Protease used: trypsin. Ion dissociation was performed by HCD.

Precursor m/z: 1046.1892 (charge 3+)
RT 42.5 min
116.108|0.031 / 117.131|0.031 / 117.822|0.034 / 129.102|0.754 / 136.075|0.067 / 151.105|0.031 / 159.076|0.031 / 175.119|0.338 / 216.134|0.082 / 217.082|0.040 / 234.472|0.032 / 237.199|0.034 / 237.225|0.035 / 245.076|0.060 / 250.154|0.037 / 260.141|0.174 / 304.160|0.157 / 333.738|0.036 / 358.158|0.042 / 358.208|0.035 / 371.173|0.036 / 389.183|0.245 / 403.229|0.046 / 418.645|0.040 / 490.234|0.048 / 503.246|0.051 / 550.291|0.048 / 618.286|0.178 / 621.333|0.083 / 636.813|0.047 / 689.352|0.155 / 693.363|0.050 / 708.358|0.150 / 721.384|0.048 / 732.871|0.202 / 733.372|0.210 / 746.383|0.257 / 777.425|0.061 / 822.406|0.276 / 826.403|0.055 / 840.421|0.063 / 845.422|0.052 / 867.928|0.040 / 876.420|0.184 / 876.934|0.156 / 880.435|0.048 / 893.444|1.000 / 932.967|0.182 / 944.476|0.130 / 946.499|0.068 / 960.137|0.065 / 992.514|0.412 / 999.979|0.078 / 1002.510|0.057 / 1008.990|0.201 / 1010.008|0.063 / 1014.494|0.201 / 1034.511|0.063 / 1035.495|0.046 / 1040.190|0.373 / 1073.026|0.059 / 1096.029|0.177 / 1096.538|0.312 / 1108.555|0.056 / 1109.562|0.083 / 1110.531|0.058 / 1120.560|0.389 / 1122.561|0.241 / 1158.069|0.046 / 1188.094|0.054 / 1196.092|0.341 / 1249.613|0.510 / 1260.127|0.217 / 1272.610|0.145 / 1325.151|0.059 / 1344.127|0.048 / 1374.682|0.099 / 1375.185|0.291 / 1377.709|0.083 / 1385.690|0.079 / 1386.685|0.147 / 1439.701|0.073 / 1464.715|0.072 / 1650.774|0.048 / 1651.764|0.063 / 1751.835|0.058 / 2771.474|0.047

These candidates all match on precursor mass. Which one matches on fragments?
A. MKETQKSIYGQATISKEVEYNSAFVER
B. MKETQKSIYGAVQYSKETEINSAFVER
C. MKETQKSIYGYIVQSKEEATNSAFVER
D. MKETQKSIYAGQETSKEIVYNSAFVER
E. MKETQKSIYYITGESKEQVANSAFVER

Result: E, MKETQKSIYYITGESKEQVANSAFVER. Ion types: b and y; matched: 20 for A, 21 for B, 20 for C, 20 for D and 40 for E.

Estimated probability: 99%
Annotation:
136.075: imm Y
159.076: int(TG)
175.119: y1
216.134: int(KS)
217.082: int(ES)
260.141: b2
304.160: y2
358.208: int(TQK)
371.173: b3-H2O
389.183: b3
403.229: y3
490.234: b4
550.291: y4
618.286: b5
621.333: y5
636.813: b10++
689.352: y12++
693.363: b11++
708.358: y6
732.871: y13++
733.372: y13++ isotope
746.383: b6
822.406: y7
867.928: y16-NH3++
876.420: y16++
880.435: b15++
893.444: y8
932.967: y17++
944.476: b16++
946.499: b8
992.514: y9
999.979: b17-H2O++
1002.510: y26+++
1008.990: b17++
1014.494: y18++
1040.190: prec-H2O+++
1073.026: b18++
1096.029: y19++
1096.538: y19++ isotope
1109.562: b9
1120.560: y10
1122.561: b19++
1158.069: b20++
1196.092: y21++
1249.613: y11
1260.127: y22++
1272.610: b10
1374.682: y24++
1375.185: y24++ isotope
1377.709: y12
1385.690: b11
1464.715: y13
1650.774: y15
1651.764: y15 isotope
1751.835: y16